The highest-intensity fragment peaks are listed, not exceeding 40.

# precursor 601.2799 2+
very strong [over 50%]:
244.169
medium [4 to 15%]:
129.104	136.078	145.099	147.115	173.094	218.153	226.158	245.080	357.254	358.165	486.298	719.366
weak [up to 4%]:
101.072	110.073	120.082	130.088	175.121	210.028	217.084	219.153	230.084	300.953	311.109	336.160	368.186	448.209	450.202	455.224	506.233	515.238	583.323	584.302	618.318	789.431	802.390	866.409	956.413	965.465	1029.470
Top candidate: TAYM[+15.9949]TGIDDAK
Estimated confidence: secure
PTMs: oxidation on M4
Error: +10.0 ppm
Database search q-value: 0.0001
Residues whose order the peaks leave open: T1-A2, G6-I7
What each peak is: immonium Y (136.078); y1-18 (129.104); y7 (719.366); y1 (147.115); a2 (145.099); y2 (218.153); b2 (173.094); y8 (866.409); y6 (618.318); y9 (1029.470); y9^2 (515.238); y9-64 (965.465); y1-17 (130.088); y4 (448.209); b3 (336.160); y9-18^2 (506.233)

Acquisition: Conditions of this sample: material: bacterial cells; medium: meat simulation medium; time: exponential growth phase. Digest: trypsin. Data were collected with HCD fragmentation on Q Exactive HF-X.